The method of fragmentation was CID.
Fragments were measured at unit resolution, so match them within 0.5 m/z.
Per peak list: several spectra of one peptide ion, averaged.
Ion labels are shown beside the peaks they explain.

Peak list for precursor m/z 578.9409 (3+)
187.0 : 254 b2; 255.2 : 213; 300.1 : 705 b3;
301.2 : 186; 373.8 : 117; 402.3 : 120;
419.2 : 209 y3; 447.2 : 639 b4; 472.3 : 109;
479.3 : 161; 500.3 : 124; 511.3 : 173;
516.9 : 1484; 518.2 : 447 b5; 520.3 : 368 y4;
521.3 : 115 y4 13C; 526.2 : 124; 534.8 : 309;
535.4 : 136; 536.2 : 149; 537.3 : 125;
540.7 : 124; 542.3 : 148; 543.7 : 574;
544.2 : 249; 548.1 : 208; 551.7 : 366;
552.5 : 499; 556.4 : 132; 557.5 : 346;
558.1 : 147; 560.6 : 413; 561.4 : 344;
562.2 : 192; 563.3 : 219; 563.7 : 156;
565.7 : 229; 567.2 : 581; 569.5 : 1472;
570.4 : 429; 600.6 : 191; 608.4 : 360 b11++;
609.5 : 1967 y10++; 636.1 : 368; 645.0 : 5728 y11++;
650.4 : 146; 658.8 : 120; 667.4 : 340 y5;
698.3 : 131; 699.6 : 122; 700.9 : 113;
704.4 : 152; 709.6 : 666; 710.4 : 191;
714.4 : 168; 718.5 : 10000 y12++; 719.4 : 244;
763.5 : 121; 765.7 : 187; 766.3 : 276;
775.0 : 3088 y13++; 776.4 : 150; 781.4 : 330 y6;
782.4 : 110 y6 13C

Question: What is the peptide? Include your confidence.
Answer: DALFAGEHINFTEDR
ID confidence: confident

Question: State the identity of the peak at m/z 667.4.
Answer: The ion y5 gives the peak at m/z 667.4; it corresponds to the last 5 residues (FTEDR), charge 1+.

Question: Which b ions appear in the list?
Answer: b2, b3, b4, b5 and b11.